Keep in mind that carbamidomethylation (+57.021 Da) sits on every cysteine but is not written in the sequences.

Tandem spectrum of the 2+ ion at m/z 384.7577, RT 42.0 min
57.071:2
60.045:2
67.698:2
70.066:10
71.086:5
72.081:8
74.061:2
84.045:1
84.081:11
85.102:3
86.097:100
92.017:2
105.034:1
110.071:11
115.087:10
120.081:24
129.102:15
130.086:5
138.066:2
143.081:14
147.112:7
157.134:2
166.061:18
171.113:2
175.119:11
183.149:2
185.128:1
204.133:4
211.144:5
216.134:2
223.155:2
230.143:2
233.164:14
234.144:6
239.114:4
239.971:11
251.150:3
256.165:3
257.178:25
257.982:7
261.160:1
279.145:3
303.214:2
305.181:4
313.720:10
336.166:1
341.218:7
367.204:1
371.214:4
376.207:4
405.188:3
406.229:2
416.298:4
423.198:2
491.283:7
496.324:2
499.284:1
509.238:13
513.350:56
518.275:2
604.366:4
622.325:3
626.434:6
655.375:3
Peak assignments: y1 +R 175.119, y2 +K 303.214, y3 +L 416.298, y4 +P 513.350, y4++ 257.178, y5 +L 626.434, y5++ 313.720, b2 +AA 143.081, b3 +L 256.165, y4-NH3 496.324, a2 115.087, int. AL-CO 157.134, int. LP-CO 183.149, int. AL 185.128, int. LP 211.144, imm. P 70.066, imm. K-NH3 84.081, imm. L/I 86.097
Putative peptide: AALPLKR
Certainty: very high
Elemental formula: C35H65N11O8
Error: -1.2 ppm
Bonds covered: 5 of 6
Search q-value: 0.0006
Neutral mass: 767.501 Da
Residues the ladder does not order: none

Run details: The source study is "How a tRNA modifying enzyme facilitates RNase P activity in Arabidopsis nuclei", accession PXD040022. Sample from Nicotiana benthamiana. Sample conditions: material: leaves; extract: immunoprecipitation. Proteins were digested with trypsin. The spectra were recorded on Q Exactive.